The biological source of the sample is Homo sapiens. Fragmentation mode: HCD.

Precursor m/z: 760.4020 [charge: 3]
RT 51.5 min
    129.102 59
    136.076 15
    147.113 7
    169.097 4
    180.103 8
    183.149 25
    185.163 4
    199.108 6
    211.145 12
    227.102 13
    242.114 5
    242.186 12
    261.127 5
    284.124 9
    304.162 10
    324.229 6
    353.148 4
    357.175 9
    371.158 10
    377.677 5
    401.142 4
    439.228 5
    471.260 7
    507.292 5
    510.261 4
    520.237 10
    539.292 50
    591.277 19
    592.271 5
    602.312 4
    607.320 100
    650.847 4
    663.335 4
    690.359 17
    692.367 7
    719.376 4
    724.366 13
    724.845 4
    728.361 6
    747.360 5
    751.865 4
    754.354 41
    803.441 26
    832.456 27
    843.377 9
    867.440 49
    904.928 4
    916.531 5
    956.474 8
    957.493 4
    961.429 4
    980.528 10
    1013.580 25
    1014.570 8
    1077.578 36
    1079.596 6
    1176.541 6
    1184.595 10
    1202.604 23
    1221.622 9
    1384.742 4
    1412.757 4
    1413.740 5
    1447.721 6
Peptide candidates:
  LKPSTAYAPEGSPILM(+15.99)PAYTR - strong
Modifications: oxidation on M16
Molecular formula: C103H163N25O31S
Bonds covered: 10 of 20
Source protein: Oxaloacetate tautomerase FAHD1, mitochondrial (FAHD1, Q6P587)
Taxon: Homo sapiens
Peaks accounted for: y3 (439.23); y4 (510.26); y5 (607.32); y5²⁺ (304.16); y6 (754.35); y6²⁺ (377.68); y7 (867.44); y8 (980.53); y9 (1077.58); y9²⁺ (539.29); y11 (1221.62); y13 (1447.72); y13²⁺ (724.37); b2 (242.19); b8 (832.46); b12 (1202.60); b14 (1412.76); y6-CH4SO (690.36); y7-CH4SO (803.44); y9-CH4SO (1013.58); y9-CH4SO²⁺ (507.29); y11-H2O²⁺ (602.31); y13-CH4SO²⁺ (692.37); b12-H2O (1184.60); a14 (1384.74); int. AP (169.10); int. PI-CO (183.15); int. PE-CO (199.11); int. PI (211.15); int. PE (227.10); int. GSP (242.11); int. LM(+15.99) (261.13); int. PEG (284.12); int. PIL (324.23); int. PSTA (357.18); int. PEGS (371.16); int. PILM(+15.99) (471.26); int. PSTAY (520.24); int. PSTAYA (591.28); Y immonium (136.08)